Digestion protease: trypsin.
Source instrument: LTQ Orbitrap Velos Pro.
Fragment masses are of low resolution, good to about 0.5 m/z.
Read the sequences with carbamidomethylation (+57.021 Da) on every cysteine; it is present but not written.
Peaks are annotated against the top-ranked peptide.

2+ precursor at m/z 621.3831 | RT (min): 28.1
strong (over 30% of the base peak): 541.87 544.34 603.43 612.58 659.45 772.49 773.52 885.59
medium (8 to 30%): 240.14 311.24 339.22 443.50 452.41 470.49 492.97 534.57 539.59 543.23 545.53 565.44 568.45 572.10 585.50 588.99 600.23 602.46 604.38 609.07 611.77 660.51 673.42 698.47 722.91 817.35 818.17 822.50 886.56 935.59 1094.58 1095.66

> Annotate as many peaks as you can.
772.49 y6, 612.58 prec-H2O++, 885.59 y7, 544.34 y4, 659.45 y5, 773.52 y6 M+1, 886.56 y7 M+1, 545.53 y4 M+1, 492.97 y8++, 572.10 y10++, 452.41 b5-H2O, 698.47 b7, 534.57 y9-H2O++, 339.22 b4-H2O, 470.49 b5, 240.14 b3-H2O, 565.44 b6-H2O, 660.51 y5 M+1, 443.50 y7++, 1095.66 b10

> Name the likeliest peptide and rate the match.
VGTVIIDQLRK
ID confidence: 99%

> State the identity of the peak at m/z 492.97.
m/z 492.97 = y8++; the last 8 residues (VIIDQLRK), charge 2+.

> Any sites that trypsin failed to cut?
1, located after R10.